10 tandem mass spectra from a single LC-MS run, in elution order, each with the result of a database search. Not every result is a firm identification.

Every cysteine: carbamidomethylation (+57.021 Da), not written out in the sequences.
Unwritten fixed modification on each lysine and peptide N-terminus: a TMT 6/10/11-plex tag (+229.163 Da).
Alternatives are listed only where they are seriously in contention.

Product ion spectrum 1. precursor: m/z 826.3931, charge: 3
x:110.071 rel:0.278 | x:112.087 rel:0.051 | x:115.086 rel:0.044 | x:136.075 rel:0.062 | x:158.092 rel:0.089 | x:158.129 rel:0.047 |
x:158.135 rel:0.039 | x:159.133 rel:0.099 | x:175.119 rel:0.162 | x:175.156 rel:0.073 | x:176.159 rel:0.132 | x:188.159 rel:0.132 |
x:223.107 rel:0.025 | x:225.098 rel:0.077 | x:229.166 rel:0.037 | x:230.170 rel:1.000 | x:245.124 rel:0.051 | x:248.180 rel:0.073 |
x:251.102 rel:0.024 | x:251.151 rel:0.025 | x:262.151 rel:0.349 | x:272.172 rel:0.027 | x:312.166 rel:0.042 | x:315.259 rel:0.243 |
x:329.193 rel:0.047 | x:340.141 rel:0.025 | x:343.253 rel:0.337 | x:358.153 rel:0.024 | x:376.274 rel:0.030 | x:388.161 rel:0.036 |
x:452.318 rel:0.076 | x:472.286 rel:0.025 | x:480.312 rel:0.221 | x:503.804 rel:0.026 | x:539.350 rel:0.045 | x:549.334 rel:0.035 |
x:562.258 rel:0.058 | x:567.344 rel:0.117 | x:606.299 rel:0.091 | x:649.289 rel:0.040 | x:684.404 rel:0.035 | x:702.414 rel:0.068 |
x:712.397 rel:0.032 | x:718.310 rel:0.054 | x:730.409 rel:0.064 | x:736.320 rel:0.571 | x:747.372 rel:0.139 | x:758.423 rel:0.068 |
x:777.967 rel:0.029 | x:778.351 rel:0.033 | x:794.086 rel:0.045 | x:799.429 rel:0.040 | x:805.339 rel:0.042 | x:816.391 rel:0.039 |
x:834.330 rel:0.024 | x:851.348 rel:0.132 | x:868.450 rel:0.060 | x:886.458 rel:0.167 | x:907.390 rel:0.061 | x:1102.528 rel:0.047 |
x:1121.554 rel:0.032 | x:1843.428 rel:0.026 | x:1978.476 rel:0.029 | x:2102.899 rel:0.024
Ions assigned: 175.119 y1 +R, 262.151 y2 +S, 562.258 y6, 649.289 y7 +S, 736.320 y8 +S, 851.348 y9 +N[Deamidated], 747.372 y13++, 343.253 b1 +L, 480.312 b2 +H, 567.344 b3 +S, 730.409 b4 +Y, 158.092 y1-NH3, 245.124 y2-NH3, 718.310 y8-H2O, 549.334 b3-H2O, 712.397 b4-H2O, 799.429 b5-H3PO4, 886.458 b6-H3PO4, 315.259 a1, 452.318 a2, 539.350 a3, 702.414 a4, 223.107 int(SY-CO), 225.098 int(HS), 251.102 int(SY), 388.161 int(HSY), 758.423 int(PSTKN[Deamidated]), 110.071 immonium H, 112.087 immonium R-NH3, 136.075 immonium Y, 230.170 tag ion
Potential peptides: {"LHSYS[Phospho]SPSTKN[Deamidated]SSGGGESR": "fairly high, 90%"}
Bonds covered: 11 of 18
Observed mass: 2476.157 Da

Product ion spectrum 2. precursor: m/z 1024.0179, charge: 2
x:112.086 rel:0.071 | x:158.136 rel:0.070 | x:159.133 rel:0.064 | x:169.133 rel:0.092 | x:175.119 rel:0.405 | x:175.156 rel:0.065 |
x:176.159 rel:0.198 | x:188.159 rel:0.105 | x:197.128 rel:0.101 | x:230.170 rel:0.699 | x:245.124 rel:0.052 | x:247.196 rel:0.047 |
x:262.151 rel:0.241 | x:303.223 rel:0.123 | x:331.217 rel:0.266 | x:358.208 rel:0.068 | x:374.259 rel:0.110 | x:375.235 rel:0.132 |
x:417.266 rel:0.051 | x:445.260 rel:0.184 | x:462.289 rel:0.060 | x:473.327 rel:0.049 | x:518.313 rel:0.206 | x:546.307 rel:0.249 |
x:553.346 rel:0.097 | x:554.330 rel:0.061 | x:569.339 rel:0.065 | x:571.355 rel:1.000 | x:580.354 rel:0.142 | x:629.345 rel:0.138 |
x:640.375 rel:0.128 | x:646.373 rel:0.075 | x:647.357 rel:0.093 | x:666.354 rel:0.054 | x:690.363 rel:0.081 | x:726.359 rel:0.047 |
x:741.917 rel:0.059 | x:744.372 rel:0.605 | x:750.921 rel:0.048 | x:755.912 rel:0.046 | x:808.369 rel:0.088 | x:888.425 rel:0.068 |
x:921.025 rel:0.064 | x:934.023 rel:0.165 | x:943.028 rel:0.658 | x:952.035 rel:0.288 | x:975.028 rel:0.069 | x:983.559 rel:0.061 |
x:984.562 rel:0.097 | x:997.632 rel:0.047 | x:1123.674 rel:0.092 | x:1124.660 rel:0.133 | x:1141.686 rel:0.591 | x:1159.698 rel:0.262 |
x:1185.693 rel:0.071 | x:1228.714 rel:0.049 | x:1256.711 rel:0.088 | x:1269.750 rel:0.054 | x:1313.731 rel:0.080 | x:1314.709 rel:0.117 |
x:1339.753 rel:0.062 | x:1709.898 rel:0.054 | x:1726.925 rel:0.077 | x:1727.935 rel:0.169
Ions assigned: 175.119 y1 +R, 262.151 y2 +S, 375.235 y3 +I, 571.355 y5 +PV, 331.217 b1 +T, 445.260 b2 +N, 546.307 b3 +T, 808.369 b5 +M[Oxidation]N[Deamidated], 245.124 y2-NH3, 358.208 y3-NH3, 553.346 y5-H2O, 554.330 y5-NH3, 640.375 y6-H2O, 997.632 y7-H2O, 1141.686 y9-H3PO4, 1256.711 y10-H3PO4, 629.345 b4-CH4SO, 744.372 b5-CH4SO, 303.223 a1, 417.266 a2, 518.313 a3, 975.028 parent-H3PO4++, 169.133 int(PV-CO), 197.128 int(PV), 112.086 immonium R-NH3, 230.170 tag ion
Potential peptides: {"TNTM[Oxidation]N[Deamidated]GS[Phospho]KSPVISR": "fairly high, 85%", "something else": "very low, 15%"}
Bonds covered: 8 of 13
Observed mass: 2046.021 Da

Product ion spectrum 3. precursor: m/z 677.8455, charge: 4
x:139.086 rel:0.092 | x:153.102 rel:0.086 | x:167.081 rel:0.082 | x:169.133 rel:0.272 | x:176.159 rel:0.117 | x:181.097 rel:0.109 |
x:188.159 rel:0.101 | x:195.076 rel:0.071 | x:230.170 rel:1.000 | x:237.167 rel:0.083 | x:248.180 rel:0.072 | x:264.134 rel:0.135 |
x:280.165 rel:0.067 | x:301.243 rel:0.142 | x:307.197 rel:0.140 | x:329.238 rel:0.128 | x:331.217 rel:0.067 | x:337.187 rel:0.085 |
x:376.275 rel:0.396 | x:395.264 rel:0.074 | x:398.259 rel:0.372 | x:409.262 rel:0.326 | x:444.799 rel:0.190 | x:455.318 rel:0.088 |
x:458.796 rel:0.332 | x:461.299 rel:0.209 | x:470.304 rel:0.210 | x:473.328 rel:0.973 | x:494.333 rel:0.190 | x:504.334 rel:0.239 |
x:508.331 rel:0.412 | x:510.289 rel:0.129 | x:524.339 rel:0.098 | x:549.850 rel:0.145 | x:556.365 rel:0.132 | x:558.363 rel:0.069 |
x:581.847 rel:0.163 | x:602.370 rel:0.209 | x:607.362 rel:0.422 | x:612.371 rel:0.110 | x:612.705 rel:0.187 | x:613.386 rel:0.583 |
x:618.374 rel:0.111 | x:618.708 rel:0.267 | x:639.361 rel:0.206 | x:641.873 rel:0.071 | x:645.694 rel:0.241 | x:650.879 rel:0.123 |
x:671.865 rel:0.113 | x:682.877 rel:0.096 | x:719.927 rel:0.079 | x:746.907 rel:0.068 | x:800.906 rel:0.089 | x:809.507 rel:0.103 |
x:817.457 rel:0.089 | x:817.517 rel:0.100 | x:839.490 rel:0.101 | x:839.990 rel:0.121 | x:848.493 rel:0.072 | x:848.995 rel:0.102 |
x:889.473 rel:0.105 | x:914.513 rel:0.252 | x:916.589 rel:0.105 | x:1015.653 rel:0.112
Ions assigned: 376.275 y1 +K, 473.328 y2 +P, 237.167 y2++, 817.517 b3 +KTE, 409.262 b3++, 916.589 b4 +V, 458.796 b4++, 1015.653 b5 +V, 508.331 b5++, 581.847 b6++ +M[Oxidation], 455.318 y2-H2O, 556.365 y3-H3PO4, 613.386 y4-H3PO4, 307.197 y4-H3PO4++, 809.507 y6-H3PO4, 889.473 y6-H2O, 230.170 tag ion
Potential peptides: {"KTEVVM[Oxidation]NSQQT[Phospho]PVGT[Phospho]PK with an M+1 precursor": "low, 60%", "something else": "low, 40%"}
Observed mass: 2707.353 Da (M+1 peak)

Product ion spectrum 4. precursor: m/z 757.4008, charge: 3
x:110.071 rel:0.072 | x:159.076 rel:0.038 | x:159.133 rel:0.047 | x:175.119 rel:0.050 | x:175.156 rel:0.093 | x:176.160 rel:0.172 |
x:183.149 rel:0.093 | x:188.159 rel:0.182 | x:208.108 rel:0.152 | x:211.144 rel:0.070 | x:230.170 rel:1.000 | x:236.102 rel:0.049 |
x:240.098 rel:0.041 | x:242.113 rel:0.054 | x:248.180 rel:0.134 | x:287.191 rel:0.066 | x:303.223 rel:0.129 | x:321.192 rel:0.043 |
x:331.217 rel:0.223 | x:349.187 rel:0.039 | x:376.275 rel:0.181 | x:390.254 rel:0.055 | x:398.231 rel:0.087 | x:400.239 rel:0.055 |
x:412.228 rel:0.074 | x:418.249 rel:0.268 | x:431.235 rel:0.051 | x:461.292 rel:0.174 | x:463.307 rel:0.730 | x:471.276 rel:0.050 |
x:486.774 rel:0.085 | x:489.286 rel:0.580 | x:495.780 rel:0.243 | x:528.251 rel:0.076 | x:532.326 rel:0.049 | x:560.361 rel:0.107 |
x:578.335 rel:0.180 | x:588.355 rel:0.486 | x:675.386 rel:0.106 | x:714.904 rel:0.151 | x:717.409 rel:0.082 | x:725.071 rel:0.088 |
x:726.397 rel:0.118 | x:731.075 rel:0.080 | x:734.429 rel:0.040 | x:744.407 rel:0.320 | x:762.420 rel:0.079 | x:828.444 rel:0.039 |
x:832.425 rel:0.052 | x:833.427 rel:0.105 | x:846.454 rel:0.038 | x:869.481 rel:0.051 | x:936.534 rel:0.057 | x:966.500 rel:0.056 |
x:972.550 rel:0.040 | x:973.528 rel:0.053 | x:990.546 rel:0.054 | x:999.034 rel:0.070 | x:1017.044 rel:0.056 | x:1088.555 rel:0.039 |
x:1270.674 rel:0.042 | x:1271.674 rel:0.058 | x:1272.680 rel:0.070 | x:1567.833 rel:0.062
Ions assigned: 376.275 y1 +K, 331.217 b1 +T, 418.249 b2 +S, 489.286 b3 +A, 588.355 b4 +V, 675.386 b5 +S, 762.420 b6 +S, 972.550 b8 +PL, 832.425 y12-H2O++, 400.239 b2-H2O, 471.276 b3-H2O, 744.407 b6-H2O, 303.223 a1, 390.254 a2, 461.292 a3, 560.361 a4, 528.251 int(DQQR), 230.170 tag ion
Potential peptides: {"TSAVSSPLLDQQRNS[Phospho]K with an M+1 precursor": "medium, 70%", "TSAVSS[Phospho]PLLDQQRNSK with an M+1 precursor": "very low, 15%", "something else": "very low, 15%"}
Too few site-determining ions to place the modification firmly.
Observed mass: 2269.181 Da (M+1 peak)

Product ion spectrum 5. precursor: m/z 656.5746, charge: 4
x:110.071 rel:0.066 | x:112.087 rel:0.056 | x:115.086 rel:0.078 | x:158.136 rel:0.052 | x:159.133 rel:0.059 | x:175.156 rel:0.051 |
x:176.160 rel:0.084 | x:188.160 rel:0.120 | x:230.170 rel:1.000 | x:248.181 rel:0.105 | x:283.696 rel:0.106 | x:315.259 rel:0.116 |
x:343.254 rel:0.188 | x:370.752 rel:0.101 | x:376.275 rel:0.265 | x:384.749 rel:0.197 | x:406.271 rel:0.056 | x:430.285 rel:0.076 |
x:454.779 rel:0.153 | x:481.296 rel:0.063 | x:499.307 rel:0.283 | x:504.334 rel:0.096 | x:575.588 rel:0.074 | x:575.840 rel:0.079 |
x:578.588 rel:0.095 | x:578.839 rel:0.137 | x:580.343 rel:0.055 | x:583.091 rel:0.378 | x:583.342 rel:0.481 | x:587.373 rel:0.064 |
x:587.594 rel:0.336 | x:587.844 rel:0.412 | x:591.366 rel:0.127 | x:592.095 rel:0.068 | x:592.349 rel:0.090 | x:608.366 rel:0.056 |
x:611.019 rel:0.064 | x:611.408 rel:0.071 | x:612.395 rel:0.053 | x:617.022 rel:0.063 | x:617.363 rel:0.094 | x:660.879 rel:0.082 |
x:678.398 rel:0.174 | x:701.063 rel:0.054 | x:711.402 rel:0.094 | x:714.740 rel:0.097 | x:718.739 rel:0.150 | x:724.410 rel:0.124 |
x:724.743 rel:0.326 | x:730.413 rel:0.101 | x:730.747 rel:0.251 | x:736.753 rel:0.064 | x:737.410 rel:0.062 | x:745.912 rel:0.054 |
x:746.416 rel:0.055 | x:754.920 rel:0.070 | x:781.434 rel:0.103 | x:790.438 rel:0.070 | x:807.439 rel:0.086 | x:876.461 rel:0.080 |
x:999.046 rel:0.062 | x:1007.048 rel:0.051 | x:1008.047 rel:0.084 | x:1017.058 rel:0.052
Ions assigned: 376.275 y1 +K, 504.334 y2 +Q, 591.366 y3 +S, 678.398 y4 +S, 807.439 y5 +E, 343.254 b1 +L, 430.285 b2 +S, 876.461 y6-H3PO4, 617.363 y7-H3PO4++, 660.879 y8-H3PO4++, 711.402 y9-H3PO4++, 499.307 b3-H3PO4, 612.395 b4-H3PO4, 384.749 b5-H3PO4++, 315.259 a1, 112.087 immonium R-NH3, 230.170 tag ion
Potential peptides: {"LSS[Phospho]LRAS[Phospho]TSKS[Phospho]ESSQK": "medium, 70%", "LSS[Phospho]LRAST[Phospho]SKS[Phospho]ESSQK": "very low, 10%", "LSS[Phospho]LRAS[Phospho]TS[Phospho]KSESSQK": "very low, 5%", "LSS[Phospho]LRASTS[Phospho]KS[Phospho]ESSQK": "very low, 5%"}
Too few site-determining ions to place the modification firmly.
Observed mass: 2622.269 Da

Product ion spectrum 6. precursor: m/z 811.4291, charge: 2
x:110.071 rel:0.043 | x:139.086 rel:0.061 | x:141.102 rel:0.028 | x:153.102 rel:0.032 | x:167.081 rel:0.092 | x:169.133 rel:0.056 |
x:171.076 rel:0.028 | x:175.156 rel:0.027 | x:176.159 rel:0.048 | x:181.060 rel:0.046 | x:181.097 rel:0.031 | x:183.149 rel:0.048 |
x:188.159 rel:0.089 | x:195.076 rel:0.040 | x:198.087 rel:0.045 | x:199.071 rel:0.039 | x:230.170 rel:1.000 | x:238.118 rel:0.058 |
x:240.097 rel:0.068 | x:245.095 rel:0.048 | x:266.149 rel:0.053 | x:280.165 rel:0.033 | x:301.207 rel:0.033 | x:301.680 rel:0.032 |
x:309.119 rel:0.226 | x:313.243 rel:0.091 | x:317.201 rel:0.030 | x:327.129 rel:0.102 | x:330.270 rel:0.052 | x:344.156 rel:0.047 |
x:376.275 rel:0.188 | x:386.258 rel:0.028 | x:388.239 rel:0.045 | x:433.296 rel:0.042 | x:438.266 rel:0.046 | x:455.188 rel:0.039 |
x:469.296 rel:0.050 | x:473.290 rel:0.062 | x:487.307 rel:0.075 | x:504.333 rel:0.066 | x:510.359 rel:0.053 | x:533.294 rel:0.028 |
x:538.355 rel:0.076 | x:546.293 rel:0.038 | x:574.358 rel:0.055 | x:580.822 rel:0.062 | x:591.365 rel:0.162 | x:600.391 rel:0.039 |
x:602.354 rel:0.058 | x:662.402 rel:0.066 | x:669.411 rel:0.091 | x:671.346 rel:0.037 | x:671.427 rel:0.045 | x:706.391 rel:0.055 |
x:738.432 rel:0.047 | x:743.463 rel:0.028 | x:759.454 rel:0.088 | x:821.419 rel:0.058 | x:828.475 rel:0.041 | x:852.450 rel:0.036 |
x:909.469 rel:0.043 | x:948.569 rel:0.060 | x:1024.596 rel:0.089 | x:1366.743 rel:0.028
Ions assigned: 671.346 y6, 317.201 b1 +S, 388.239 b2 +A, 487.307 b3 +V, 600.391 b4 +L, 671.427 b5 +A, 469.296 b3-H2O, 230.170 tag ion
Potential peptides: {"SAVLALS[Phospho]PSQSPR": "medium, 65%", "something else": "very low, 35%"}
Observed mass: 1620.844 Da

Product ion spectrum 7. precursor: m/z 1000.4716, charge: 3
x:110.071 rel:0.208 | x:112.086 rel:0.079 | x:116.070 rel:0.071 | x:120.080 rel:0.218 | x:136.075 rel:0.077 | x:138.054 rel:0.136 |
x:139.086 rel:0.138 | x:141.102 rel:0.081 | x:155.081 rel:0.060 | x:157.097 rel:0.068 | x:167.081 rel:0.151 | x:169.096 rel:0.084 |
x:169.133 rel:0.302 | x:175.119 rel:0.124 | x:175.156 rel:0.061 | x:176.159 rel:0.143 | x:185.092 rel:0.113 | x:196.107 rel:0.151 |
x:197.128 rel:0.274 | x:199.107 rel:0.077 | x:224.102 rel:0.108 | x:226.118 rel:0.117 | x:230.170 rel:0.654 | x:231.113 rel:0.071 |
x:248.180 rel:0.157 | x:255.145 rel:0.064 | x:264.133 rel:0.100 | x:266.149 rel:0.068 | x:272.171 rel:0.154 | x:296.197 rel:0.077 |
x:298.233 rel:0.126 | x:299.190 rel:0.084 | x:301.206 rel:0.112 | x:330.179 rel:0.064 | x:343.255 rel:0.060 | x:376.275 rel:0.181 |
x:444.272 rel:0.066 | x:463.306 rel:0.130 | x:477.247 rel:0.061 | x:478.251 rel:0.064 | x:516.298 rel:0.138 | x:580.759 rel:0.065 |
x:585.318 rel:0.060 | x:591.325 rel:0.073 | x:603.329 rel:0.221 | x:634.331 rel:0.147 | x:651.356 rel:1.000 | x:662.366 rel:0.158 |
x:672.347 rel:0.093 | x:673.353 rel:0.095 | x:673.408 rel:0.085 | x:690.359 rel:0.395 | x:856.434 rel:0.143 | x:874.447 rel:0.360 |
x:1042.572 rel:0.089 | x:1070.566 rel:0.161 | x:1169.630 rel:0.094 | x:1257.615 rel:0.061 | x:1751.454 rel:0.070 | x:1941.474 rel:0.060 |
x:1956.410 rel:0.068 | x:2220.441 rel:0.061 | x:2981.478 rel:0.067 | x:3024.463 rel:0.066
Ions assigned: 175.119 y1 +R, 272.171 y2 +P, 651.356 y6, 580.759 y11++, 301.206 b1 +A, 516.298 b4 +GGT, 603.329 b5 +S, 690.359 b6 +S, 874.447 b8 +PS, 1070.566 b10 +PV, 1169.630 b11 +V, 255.145 y2-NH3, 634.331 y6-NH3, 585.318 b5-H2O, 672.347 b6-H2O, 856.434 b8-H2O, 662.366 a6, 1042.572 a10, 296.197 int(PVV), 477.247 int(PPQGP), 112.086 immonium R-NH3, 120.080 immonium F, 230.170 tag ion, 673.353 b6-H2O isotope
Potential peptides: {"AGGTSSPSPVVFTVGS[Phospho]PPSGST[Phospho]PPQGPR with an M+2 precursor": "very low, 20%", "AGGTSSPSPVVFTVGS[Phospho]PPSGS[Phospho]TPPQGPR with an M+2 precursor": "very low, 20%", "AGGTSSPSPVVFTVGS[Phospho]PPS[Phospho]GSTPPQGPR with an M+2 precursor": "very low, 20%", "something else": "low, 40%"}
Too few site-determining ions to place the modification firmly.
Observed mass: 2998.393 Da (M+2 peak)

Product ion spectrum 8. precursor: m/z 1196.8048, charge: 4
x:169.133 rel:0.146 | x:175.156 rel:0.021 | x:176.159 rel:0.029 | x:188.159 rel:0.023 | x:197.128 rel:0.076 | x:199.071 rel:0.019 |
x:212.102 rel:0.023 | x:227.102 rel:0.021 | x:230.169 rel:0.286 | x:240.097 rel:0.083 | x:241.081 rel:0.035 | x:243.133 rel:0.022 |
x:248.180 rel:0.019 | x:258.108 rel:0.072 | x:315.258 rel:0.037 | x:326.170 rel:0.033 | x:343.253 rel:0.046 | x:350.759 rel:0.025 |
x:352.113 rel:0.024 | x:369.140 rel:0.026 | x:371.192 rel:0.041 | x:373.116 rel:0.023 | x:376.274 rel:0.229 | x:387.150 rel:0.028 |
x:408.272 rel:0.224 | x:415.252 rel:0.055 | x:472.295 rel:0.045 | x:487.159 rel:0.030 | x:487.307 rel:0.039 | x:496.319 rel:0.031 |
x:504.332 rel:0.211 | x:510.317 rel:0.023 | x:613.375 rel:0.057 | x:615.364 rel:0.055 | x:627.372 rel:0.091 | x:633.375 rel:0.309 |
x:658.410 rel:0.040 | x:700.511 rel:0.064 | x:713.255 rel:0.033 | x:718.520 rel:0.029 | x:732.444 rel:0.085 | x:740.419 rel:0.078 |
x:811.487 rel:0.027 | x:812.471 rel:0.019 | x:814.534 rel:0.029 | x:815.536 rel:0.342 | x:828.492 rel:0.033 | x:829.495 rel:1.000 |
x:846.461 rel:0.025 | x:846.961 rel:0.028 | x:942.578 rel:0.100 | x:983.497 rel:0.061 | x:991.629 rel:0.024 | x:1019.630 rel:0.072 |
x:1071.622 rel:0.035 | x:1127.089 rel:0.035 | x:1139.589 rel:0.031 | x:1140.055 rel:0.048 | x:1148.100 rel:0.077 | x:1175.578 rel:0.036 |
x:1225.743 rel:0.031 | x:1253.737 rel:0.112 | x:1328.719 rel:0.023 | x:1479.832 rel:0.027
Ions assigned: 376.274 y1 +K, 504.332 y2 +Q, 633.375 y3 +E, 732.444 y4 +V, 829.495 y5 +P, 415.252 y5++, 942.578 y6 +I, 1071.622 y7 +E, 1328.719 y9 +EQ, 343.253 b1 +L, 700.511 b2 +K, 350.759 b2++, 815.536 b3 +N[Deamidated], 408.272 b3++, 1019.630 b5 +GF, 510.317 b5++, 1253.737 b7 +PH, 627.372 b7++, 1479.832 b9 +PE, 740.419 b9++, 846.461 b11++ +PD, 983.497 b13++ +CN, 1140.055 b16++ +PSE, 1175.578 b17++ +A, 487.307 y2-NH3, 615.364 y3-H2O, 811.487 y5-H2O, 812.471 y5-NH3, 315.258 a1, 991.629 a5, 1225.743 a7, 169.133 int(PV-CO), 197.128 int(PV), 212.102 int(NP), 227.102 int(PE), 240.097 int(EQ-H2O), 243.133 int(EI), 258.108 int(EQ), 326.170 int(PVE), 369.140 int(EQE-H2O), 371.192 int(IEQ), 373.116 int(PDC), 387.150 int(EQE), 487.159 int(PDCN), 713.255 int(PEPDCN), 230.169 tag ion, 846.961 b11++ isotope
Potential peptides: {"LKN[Deamidated]GFPHPEPDCNPSEAAS[Phospho]EES[Phospho]NSEIEQEIPVEQK": "fairly high, 90%"}
Bonds covered: 18 of 34
Observed mass: 4783.190 Da

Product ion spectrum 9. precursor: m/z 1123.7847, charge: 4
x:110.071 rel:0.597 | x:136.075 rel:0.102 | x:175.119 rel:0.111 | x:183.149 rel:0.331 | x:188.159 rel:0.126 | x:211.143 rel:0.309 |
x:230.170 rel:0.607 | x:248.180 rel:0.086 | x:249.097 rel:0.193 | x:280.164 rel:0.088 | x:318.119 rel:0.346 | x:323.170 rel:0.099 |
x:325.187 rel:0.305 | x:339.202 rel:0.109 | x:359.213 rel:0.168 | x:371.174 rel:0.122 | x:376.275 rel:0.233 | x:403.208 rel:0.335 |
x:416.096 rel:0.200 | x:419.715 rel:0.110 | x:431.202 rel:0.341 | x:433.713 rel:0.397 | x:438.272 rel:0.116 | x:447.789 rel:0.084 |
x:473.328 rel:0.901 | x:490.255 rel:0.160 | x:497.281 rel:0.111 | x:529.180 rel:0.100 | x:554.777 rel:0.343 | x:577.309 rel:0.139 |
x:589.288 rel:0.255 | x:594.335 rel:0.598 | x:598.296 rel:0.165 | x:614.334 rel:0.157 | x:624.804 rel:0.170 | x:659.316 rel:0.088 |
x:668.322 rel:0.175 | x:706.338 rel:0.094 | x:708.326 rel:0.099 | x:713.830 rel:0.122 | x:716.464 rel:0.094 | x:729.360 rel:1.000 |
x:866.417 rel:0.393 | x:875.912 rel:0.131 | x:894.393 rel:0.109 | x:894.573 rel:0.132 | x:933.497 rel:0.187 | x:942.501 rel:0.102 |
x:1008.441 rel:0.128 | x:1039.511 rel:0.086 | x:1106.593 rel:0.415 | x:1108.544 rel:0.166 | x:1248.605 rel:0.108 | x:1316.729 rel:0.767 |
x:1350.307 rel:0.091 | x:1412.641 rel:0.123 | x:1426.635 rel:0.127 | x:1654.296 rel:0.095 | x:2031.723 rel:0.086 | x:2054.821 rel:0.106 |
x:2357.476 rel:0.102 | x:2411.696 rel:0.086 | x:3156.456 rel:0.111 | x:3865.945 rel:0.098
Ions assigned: 376.275 y1 +K, 473.328 y2 +P, 359.213 b1 +E, 614.334 b4 +GPT, 729.360 b5 +D, 866.417 b6 +H, 433.713 b6++, 490.255 b7++ +L, 1108.544 b8 +E, 554.777 b8++, 598.296 b9++ +S, 1426.635 b11 +AC, 713.830 b11++, 875.912 b14++ +PLN, 894.573 y6-H3PO4, 447.789 y6-H3PO4++, 1039.511 y16-H3PO4++, 589.288 b9-H2O++, 1248.605 b10-H2O, 624.804 b10-H2O++, 183.149 int(PL-CO), 211.143 int(PL), 325.187 int(PLN), 339.202 int(PLQ), 371.174 int(CPL), 438.272 int(PLNL), 110.071 immonium H, 136.075 immonium Y, 230.170 tag ion
Potential peptides: {"EGPTDHLESACPLNLPLQNNHTAADMYLS[Phospho]PVRS[Phospho]PK with an M+1 precursor": "low, 60%", "EGPTDHLESACPLNLPLQNNHTAADMY[Phospho]LSPVRS[Phospho]PK with an M+1 precursor": "very low, 20%", "EGPTDHLESACPLNLPLQNNHT[Phospho]AADMYLSPVRS[Phospho]PK with an M+1 precursor": "very low, 10%"}
Too few site-determining ions to place the modification firmly.
Observed mass: 4491.110 Da (M+1 peak)

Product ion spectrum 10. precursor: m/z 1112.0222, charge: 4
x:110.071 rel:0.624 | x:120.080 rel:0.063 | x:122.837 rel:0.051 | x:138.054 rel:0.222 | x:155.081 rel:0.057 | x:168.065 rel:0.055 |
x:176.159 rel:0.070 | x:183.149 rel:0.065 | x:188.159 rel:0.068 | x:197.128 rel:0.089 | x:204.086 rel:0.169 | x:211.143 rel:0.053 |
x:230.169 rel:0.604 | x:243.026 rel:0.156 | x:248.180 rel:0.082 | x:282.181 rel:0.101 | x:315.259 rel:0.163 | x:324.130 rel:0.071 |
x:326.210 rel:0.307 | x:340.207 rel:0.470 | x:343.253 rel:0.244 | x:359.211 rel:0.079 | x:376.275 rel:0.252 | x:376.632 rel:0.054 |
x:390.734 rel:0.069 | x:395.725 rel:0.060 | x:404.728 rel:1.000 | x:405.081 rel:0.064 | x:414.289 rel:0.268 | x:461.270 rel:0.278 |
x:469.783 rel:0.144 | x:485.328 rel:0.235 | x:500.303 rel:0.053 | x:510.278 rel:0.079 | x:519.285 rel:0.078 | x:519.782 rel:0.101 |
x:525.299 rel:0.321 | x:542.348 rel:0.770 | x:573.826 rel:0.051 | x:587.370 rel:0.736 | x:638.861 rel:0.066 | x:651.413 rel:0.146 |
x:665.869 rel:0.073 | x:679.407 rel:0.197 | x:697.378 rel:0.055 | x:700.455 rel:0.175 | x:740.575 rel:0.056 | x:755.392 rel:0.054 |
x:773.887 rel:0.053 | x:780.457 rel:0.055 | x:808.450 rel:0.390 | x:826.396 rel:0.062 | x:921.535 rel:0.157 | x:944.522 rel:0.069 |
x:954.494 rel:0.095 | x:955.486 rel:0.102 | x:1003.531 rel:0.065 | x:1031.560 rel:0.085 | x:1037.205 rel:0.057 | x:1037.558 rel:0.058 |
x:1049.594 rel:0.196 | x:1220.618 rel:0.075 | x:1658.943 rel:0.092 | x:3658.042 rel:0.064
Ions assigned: nothing assigned
Potential peptides: not identified
Observed mass: 4444.060 Da

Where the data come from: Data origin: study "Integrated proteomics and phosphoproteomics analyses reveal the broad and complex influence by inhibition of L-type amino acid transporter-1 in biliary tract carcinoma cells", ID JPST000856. The sample originates from Homo sapiens. Experimental condition: strain: KKU-100; material: biliary tract cancer cells; extract: IMAC phosphopeptide enrichment. Proteins were cut into peptides with trypsin. What were the spectra measured on? Q Exactive.